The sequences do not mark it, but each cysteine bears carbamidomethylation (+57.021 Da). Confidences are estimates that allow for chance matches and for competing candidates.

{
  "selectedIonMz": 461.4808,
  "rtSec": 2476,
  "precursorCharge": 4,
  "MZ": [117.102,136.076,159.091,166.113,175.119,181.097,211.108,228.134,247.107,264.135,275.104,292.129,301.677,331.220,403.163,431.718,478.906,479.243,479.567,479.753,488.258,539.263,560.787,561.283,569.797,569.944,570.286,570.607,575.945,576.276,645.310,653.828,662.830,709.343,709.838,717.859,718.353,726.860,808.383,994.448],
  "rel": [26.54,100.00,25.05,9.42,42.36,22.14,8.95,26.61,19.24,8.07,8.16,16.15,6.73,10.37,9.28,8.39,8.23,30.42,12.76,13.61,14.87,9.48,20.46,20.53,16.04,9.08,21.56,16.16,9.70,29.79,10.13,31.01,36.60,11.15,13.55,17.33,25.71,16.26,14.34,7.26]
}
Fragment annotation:
ion	m/z
y(1) +R	175.12
y(2) +R	331.22
y(2)++	166.11
y(4)++ +RD	301.68
y(6)++ +ME	431.72
y(7)++ +L	488.26
y(8)++ +Y	569.80
y(9)++ +W	662.83
y(10)++ +Q	726.86
y(11)+++ +Y	539.26
b(2) +VQ	228.13
y(8)-H2O++	560.79
y(8)-NH3++	561.28
y(9)-H2O++	653.83
y(10)-H2O++	717.86
y(10)-NH3++	718.35
b(2)-NH3	211.11
internal-QY-CO	264.14
internal-QY	292.13
Y immonium	136.08
W immonium	159.09
Peptide candidates:
#1 VQYQWYLMERDRR (prob. 99%)
Elemental formula: C82H123N25O22S; Calculated mass: 1841.8995 Da; Precursor error: -2.9 ppm; Explained intensity: 62%; Protein match: NADH dehydrogenase [ubiquinone] 1 alpha subcomplex subunit 1 (Ndufa1, O35683); Taxon: Mus musculus; Order not shown by the fragments: V1-Q2, M8-E9, R10-D11

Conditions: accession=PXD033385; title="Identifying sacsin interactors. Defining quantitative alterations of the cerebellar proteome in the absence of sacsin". The study covers Homo sapiens and Mus musculus. The proteins were cleaved with trypsin. The experiment used HCD for fragmentation.